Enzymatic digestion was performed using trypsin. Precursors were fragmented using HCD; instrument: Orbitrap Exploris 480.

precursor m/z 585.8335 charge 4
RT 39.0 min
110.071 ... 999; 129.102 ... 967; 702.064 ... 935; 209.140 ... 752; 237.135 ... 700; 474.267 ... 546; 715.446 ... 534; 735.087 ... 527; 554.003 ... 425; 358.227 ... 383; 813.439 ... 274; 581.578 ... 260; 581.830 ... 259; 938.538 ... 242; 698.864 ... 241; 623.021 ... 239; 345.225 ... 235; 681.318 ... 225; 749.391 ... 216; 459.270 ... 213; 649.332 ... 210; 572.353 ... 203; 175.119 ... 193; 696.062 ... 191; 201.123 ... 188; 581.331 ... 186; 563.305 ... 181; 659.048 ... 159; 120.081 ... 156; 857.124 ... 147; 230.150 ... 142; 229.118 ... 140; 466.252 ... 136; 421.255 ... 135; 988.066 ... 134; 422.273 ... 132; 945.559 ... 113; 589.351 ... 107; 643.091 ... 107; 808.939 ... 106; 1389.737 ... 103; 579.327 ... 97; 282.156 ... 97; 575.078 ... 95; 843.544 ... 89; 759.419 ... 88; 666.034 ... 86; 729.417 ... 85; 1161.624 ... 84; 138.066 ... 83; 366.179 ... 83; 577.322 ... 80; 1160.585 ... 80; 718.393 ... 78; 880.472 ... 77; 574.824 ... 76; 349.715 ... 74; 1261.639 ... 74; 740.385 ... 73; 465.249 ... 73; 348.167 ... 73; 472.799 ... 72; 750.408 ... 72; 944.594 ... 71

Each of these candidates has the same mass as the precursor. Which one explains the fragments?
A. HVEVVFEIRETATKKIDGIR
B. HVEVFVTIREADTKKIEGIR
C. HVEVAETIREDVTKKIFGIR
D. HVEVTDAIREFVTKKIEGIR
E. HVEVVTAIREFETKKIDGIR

D, i.e. HVEVTDAIREFVTKKIEGIR. Matched b and y ion counts: 11 for A, 23 for B, 13 for C, 26 for D and 11 for E.

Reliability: 0.99
Fragment ions: immonium H = 110.071; immonium F = 120.081; y1 = 175.119; internal VT = 201.123; a2 = 209.140; internal VE = 229.118; internal TK = 230.150; b2 = 237.135; y3 = 345.225; b3-H2O = 348.167; y6-NH3(2+) = 349.715; y6(2+) = 358.227; b3 = 366.179; y7(2+) = 422.273; b4 = 465.249; b12(3+) = 466.252; y8(2+) = 472.799; y4 = 474.267; y14(3+) = 554.003; prec-H2O(4+) = 581.331; prec-NH3(4+) = 581.578; prec-NH3(4+) M+1 = 581.830; b16(3+) = 623.021; b11(2+) = 649.332; y17(3+) = 659.048; b17(3+) = 666.034; b6 = 681.318; b12(2+) = 698.864; y18(3+) = 702.064; y6 = 715.446; y19(3+) = 735.087; b13-H2O(2+) = 740.385; b13(2+) = 749.391; b14(2+) = 813.439; y7 = 843.544; y16(2+) = 938.538; y8 = 944.594; y17(2+) = 988.066
Likely interfering peptide: HLGIPAETAAEVLKEFAPPGHR/4 at m/z 585.82, with b4 = 421.255; y5 = 563.305; b6 = 589.351; b7 = 718.393